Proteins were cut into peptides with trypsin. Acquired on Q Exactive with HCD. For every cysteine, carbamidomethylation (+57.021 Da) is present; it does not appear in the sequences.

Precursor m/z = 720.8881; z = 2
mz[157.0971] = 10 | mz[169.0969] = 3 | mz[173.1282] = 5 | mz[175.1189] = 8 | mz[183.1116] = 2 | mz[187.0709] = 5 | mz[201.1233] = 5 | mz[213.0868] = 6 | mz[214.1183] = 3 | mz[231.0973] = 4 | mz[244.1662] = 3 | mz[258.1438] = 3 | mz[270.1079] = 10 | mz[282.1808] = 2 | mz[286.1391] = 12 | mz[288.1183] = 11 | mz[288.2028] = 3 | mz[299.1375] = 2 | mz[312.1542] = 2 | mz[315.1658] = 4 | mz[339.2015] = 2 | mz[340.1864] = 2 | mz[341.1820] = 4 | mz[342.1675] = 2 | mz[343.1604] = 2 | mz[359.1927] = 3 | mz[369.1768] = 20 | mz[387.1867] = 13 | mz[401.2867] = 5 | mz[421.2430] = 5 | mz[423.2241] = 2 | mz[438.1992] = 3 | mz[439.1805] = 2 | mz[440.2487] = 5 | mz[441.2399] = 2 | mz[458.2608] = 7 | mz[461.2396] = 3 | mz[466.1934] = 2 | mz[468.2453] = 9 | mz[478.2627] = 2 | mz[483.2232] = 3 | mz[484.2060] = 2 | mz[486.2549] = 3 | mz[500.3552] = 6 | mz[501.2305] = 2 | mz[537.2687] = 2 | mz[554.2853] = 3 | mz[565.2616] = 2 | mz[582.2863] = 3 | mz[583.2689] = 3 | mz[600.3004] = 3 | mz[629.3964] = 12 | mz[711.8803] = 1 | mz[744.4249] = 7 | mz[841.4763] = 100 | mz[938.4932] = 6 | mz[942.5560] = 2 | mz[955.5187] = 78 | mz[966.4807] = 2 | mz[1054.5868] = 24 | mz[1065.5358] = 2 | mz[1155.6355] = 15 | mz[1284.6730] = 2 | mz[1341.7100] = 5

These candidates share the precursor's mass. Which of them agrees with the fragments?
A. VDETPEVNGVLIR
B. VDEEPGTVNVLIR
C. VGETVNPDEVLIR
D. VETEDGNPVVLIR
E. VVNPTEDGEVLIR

Selected: C, VGETVNPDEVLIR.

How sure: 99%
Fragment ions: b2 (157.10), TV-CO internal (173.13), y1 (175.12), TV-H2O internal (183.11), GE internal (187.07), TV internal (201.12), PD internal (213.09), VN internal (214.12), ET internal (231.10), a3 (258.14), GET-H2O internal (270.11), b3 (286.14), GET internal (288.12), y2 (288.20), TVN internal (315.17), a4 (359.19), b4-H2O (369.18), b4 (387.19), y3 (401.29), y7++ (421.24), a5 (458.26), b5-H2O (468.25), y8++ (478.26), b5 (486.25), y4 (500.36), PDEVL internal (554.29), b6-H2O (582.29), b6-NH3 (583.27), b6 (600.30), y5 (629.40), precursor-H2O++ (711.88), y6 (744.42), y7 (841.48), y8-NH3 (938.49), y8 (955.52), y9 (1054.59), y10 (1155.64), y11 (1284.67), y12 (1341.71)